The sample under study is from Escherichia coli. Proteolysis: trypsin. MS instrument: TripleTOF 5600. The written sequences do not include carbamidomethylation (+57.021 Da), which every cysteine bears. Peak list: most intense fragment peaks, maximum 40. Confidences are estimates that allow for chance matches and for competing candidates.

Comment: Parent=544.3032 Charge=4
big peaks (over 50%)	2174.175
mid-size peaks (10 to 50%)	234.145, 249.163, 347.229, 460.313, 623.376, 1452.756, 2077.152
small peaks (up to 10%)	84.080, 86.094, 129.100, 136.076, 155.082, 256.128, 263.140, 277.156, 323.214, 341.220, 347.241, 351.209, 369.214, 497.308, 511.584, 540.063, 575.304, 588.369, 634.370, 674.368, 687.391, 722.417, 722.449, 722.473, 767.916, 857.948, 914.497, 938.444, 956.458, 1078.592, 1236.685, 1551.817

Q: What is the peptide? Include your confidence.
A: PGTIKPHTKFESEVYILSK
ID confidence: 99%

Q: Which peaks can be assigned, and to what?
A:
y5: 623.376
y18: 2077.152
y4: 460.313
y3: 347.229
b13: 1452.756
y2: 234.145
b5++: 249.163
b3: 256.128
immonium Y: 136.076
y6: 722.449
int(YI): 277.156
b14: 1551.817
immonium K-NH3: 84.080
b15++: 857.948
b5: 497.308
b2: 155.082
a4: 341.220
b4: 369.214
immonium L/I: 86.094
b11: 1236.685
int(VY): 263.140
b16++: 914.497
b4-H2O: 351.209

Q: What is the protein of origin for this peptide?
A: Elongation factor Tu (tufA, P0A6N3), residues 296 to 314.

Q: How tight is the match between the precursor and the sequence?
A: Computed m/z 544.3019, giving +2.5 ppm error.